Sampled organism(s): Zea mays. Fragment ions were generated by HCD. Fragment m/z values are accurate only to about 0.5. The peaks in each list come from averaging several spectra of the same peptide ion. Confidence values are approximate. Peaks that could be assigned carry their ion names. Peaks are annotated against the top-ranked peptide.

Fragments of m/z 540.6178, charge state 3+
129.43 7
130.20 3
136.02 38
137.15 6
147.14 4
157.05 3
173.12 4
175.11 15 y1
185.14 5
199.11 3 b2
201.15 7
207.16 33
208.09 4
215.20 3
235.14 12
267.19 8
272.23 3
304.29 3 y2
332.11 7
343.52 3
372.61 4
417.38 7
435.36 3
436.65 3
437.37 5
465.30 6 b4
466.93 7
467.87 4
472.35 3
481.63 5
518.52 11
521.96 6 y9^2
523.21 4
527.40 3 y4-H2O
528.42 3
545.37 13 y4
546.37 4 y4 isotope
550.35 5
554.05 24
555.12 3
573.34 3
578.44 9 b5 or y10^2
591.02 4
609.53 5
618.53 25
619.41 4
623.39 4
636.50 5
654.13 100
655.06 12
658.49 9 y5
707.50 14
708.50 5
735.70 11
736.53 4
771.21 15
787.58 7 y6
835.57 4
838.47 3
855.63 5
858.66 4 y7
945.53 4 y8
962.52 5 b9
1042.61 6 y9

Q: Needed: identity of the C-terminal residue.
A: R (arginine).

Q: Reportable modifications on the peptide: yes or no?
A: None to report.

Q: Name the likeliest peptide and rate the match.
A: PTEHLPSAEIQLER
Match confidence: confident, 99%

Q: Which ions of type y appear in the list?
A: y1, y2, y4, y5, y6, y7, y8 and y9.